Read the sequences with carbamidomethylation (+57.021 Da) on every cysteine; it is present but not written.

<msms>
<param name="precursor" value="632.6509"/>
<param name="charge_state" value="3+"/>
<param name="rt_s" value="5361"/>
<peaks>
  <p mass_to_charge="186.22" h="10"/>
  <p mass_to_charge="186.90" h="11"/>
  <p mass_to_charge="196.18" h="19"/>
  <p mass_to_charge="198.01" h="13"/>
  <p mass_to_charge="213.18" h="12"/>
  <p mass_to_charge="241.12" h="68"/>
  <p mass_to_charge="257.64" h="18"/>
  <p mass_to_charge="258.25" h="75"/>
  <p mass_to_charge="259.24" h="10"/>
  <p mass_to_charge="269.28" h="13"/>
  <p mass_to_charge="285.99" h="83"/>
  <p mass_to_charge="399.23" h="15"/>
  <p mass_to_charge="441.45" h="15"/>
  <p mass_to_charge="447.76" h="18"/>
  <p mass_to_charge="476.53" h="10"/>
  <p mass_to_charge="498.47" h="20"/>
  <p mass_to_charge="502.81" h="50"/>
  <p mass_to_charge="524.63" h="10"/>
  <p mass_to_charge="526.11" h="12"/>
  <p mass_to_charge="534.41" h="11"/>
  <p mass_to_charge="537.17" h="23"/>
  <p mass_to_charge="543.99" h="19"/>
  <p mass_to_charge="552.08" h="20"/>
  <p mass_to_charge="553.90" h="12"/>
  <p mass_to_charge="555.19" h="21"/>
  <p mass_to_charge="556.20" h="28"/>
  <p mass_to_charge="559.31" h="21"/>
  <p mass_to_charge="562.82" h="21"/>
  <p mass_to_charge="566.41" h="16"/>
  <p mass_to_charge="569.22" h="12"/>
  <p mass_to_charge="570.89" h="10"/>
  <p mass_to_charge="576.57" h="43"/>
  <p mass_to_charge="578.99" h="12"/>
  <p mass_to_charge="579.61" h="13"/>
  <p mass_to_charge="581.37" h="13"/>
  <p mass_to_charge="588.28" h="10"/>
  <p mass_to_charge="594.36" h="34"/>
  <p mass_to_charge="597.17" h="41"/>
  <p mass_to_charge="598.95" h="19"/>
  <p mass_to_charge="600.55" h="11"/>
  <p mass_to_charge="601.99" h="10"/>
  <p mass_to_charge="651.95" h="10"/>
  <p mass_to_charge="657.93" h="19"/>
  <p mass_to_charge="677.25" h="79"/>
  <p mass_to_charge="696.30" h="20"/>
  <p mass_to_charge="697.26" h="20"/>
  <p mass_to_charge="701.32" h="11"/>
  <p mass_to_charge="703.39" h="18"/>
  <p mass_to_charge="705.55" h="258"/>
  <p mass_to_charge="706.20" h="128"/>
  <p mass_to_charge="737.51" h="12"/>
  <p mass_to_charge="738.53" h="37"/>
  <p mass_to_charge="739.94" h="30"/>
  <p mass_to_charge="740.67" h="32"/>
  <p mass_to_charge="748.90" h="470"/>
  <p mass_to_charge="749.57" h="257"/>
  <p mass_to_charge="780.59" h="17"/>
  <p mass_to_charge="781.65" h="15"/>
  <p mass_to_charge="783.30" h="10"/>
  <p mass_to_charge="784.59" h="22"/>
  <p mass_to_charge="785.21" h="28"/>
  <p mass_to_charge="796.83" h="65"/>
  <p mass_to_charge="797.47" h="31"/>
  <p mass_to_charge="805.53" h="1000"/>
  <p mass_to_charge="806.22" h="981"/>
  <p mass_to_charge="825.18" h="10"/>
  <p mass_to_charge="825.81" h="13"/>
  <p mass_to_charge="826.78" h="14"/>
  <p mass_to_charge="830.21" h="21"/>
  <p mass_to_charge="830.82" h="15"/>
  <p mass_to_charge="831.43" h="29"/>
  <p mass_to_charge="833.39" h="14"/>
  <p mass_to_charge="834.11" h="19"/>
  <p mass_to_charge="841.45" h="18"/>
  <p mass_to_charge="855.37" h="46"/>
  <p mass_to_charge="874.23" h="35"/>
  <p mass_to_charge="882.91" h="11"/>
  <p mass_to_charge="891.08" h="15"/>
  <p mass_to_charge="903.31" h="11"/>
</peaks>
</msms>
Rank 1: WVLSGSN(deam)GVTRPEYSSR (0.70); else WVLSGSNGVTRPEYSSR isolated at M+1 (0.20)
Protein match: Thy-1 membrane glycoprotein (THY1, F6QMY2) | Neutral mass: 1894.931 Da
Assignments for the leading candidate:
- a2, 258.25
- b2, 285.99
- y8^2, 498.47
- y10^2, 576.57
- y12^2, 677.25
- y13^2, 705.55
- y6, 738.53
- y14^2, 748.90
- y15^2, 805.53
- y16^2, 855.37

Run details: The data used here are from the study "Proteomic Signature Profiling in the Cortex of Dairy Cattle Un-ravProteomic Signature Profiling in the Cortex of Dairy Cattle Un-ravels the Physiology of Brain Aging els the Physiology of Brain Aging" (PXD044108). Sample organism: Bos taurus. Sample conditions: material: brain cortex; health: healthy; treatment: aged (16-24 years). The digest was prepared with trypsin. Measured on LTQ Orbitrap (CID). Low-resolution MS/MS; allow 0.5 m/z on fragment masses.